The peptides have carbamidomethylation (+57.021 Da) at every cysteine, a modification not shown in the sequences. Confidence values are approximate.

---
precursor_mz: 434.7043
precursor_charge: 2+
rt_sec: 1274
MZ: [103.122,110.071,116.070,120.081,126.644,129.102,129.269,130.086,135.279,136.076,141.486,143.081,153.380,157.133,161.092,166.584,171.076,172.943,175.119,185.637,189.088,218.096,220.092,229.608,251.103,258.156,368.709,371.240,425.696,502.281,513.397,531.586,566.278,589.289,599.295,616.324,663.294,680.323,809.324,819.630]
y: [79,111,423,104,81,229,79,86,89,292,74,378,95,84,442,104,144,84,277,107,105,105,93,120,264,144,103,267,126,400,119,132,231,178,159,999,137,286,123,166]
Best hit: STNMLM[Oxidation]R, probability 65%; alternatively STNM[Oxidation]LMR, probability 30%
Protein match: Glutamine--tRNA ligase (Fjoh_1012, A5FL79) | Residues: 180-186 | Taxon: Flavobacterium johnsoniae
Peak labels, assuming the first: 161.092: a2 | 171.076: b2-H2O | 175.119: y1 | 189.088: b2 | 258.156: y2-CH4SO | 371.240: y3-CH4SO | 425.696: p-H2O^2 | 502.281: y4-CH4SO | 566.278: y4 | 616.324: y5-CH4SO | 663.294: y5-NH3 | 680.323: y5

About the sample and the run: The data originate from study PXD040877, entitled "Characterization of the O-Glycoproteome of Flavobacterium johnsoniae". Source organism: Flavobacterium johnsoniae UW101. Recorded for this sample: strain: UW101; extract: SDS-PAGE gel bands, trypsin digest. The proteins were cleaved with trypsin. The spectra were recorded on Orbitrap Fusion Lumos.